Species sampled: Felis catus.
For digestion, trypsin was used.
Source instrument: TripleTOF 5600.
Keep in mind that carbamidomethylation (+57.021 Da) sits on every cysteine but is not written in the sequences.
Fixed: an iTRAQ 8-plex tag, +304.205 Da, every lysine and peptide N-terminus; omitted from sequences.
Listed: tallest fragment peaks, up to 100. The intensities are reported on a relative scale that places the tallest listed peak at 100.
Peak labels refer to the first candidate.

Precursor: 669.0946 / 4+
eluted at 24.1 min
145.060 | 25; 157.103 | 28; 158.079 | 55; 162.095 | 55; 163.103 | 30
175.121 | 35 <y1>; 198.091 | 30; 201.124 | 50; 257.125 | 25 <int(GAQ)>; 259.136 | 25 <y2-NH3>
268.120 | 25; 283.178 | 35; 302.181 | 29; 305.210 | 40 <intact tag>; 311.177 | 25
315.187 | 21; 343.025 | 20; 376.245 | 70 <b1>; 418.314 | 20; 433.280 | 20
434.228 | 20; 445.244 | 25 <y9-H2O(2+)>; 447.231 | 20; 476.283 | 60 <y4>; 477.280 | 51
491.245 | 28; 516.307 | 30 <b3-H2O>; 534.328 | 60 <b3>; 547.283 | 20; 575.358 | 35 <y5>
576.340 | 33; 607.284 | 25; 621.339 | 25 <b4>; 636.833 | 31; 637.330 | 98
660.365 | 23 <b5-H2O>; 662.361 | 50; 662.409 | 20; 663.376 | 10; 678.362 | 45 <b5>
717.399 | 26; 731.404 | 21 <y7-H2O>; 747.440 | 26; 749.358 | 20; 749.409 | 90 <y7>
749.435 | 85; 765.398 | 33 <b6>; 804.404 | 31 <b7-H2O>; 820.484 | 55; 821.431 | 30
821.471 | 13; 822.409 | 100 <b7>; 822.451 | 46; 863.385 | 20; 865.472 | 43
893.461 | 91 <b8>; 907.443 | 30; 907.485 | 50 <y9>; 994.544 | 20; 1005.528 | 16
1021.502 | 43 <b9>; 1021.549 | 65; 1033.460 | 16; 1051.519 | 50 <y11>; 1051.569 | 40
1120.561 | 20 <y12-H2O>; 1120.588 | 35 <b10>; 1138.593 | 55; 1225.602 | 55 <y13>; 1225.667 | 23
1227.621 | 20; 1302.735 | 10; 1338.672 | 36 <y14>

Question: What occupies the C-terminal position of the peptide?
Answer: The residue is arginine (R).

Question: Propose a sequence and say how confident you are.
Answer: ASASGSGAQVGGTISSGSSASSVTVTR
ID confidence: almost certain

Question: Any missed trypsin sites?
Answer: The peptide contains none.

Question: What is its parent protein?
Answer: Lamin A/C (LMNA, A0ABI7X8J7), residues 568 to 594.

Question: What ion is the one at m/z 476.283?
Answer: The identity of the m/z 476.283 peak is y4: the last 4 residues (TVTR), charge 1+.